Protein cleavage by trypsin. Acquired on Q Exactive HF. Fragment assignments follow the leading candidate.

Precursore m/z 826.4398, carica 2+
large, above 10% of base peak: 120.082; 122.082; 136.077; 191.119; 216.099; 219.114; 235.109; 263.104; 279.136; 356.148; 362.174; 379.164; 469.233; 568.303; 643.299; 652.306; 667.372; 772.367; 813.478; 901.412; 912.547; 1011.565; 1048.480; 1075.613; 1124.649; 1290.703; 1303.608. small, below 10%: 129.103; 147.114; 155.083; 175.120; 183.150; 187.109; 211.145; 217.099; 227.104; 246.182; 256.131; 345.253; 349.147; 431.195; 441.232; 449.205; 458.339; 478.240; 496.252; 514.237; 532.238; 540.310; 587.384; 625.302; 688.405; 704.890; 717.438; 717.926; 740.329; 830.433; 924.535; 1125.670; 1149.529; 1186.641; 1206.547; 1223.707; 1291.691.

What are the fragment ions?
{"y1": 147.114, "y2": 246.182, "y3": 345.253, "y4": 458.339, "y5": 587.384, "y7": 813.478, "y8": 912.547, "y9": 1075.613, "y11": 1290.703, "b2": 263.104, "b3": 362.174, "b4": 449.205, "b6": 740.329, "y1-18": 129.103, "y10-17": 1186.641, "b4-18": 431.195, "a2": 235.109, "int. VS": 187.109, "int. SQ": 216.099, "int. PE": 227.104, "int. PEE": 356.148, "int. SQY": 379.164, "int. PEEI": 469.233, "int. PEEIV": 568.303, "int. PEEIVV": 667.372, "immonium F": 120.082, "immonium Y": 136.077}

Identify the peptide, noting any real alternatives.
FDVSQYVPEEIVVK, probability 99%
Probably co-isolated: FAEPGTFEFEFSSR [z=2] - y1 175.120, b2 219.114, y4 496.252, y5 625.302, y6 772.367, y7 901.412, y8 1048.480, y9 1149.529, y10 1206.547, y11 1303.608